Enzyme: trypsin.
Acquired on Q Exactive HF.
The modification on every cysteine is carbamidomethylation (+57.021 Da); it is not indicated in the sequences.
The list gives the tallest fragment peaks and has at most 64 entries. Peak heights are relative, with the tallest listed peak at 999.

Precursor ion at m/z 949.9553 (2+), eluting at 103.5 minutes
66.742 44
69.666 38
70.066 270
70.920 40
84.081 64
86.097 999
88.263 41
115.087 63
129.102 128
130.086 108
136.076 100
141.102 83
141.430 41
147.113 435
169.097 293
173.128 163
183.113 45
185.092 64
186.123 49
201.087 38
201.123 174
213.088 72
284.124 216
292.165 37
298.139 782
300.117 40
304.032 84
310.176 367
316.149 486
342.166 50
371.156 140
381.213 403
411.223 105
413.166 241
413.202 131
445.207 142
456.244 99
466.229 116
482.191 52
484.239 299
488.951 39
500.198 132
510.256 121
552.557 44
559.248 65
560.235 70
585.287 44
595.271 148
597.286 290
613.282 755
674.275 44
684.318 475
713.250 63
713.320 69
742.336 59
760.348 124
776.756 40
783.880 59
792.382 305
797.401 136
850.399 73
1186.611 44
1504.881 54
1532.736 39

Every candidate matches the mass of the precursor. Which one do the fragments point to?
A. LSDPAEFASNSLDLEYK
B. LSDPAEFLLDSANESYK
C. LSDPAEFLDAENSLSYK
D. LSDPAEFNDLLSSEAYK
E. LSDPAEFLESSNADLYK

Answer: D (LSDPAEFNDLLSSEAYK).

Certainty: high
Explained peaks: 86.097 (imm(L/I)); 298.139 (b3-H2O+); 613.282 (b6+); 316.149 (b3+); 684.318 (y6+); 147.113 (y1+); 381.213 (y3+); 310.176 (y2+); 792.382 (y14++); 484.239 (b5+); 169.097 (int. PA); 597.286 (y5+); 70.066 (imm(P)); 413.166 (int. DPAE); 284.124 (int. DPA); 201.123 (b2+); 173.128 (a2+); 595.271 (b6-H2O+); 445.207 (int. PAEF); 371.156 (int. SDPA); 797.401 (y7+); 413.202 (b4+); 129.102 (y1-H2O+); 760.348 (b7+); 510.256 (y4+); 466.229 (b5-H2O+); 130.086 (y1-NH3+); 136.076 (imm(Y)); 456.244 (a5+); 141.102 (int. PA-CO); 213.088 (int. DP); 559.248 (int. PAEFN); 84.081 (imm(K-NH3)); 185.092 (int. DP-CO); 742.336 (b7-H2O+); 183.113 (b2-H2O+); 674.275 (int. PAEFND); 585.287 (a6+); 300.117 (int. SDP); 201.087 (int. AE); 292.165 (y2-H2O+)